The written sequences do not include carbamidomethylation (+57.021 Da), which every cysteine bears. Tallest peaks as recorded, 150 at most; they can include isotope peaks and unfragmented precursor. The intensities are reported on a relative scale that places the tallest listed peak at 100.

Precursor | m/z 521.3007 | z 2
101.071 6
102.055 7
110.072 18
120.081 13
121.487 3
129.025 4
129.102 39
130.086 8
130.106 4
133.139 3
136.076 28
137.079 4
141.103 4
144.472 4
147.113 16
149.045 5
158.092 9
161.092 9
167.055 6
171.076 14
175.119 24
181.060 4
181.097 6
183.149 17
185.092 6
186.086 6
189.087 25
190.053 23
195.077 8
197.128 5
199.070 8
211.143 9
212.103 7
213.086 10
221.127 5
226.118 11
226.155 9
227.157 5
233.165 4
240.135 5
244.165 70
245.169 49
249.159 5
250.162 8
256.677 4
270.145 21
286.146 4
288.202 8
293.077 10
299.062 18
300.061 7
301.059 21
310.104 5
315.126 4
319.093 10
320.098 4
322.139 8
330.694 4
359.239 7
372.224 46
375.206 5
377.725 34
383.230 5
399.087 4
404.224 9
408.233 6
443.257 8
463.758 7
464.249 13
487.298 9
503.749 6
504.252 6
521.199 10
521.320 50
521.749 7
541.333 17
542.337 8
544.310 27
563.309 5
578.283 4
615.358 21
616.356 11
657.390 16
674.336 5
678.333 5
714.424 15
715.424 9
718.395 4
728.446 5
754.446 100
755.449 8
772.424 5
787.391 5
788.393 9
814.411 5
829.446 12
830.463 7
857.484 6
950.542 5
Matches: {"TSVPLTAPQK": "99%"}
Elemental formula: C46H80N12O15; Precursor error: +0.2 ppm; Bond coverage: 7 of 9; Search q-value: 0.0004; Protein match: Ganglioside GM2 activator (Gm2a, Q60648); Location: 72-81; Organism: Mus musculus; Residues whose order the peaks leave open: T1-S2, P8-Q9
Ion assignments: 147.113 y(1) +K, 372.224 y(3) +PQ, 443.257 y(4) +A, 544.310 y(5) +T, 657.390 y(6) +L, 754.446 y(7) +P, 377.725 y(7)²⁺, 189.087 b(2) +TS, 129.102 y(1)-H2O, 130.086 y(1)-NH3, 171.076 b(2)-H2O, 270.145 b(3)-H2O, 161.092 a(2), 383.230 int PLTA, 101.071 immonium Q, 130.106 y(1)-H2O 13C, 755.449 y(7) 13C

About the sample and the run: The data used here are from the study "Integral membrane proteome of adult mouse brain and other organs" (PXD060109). The material is from Mus musculus. Sample details: genotype: wild type; material: kidney; extract: integral membrane fraction (carbonate-extracted); time: adult. Proteolytic enzyme: trypsin.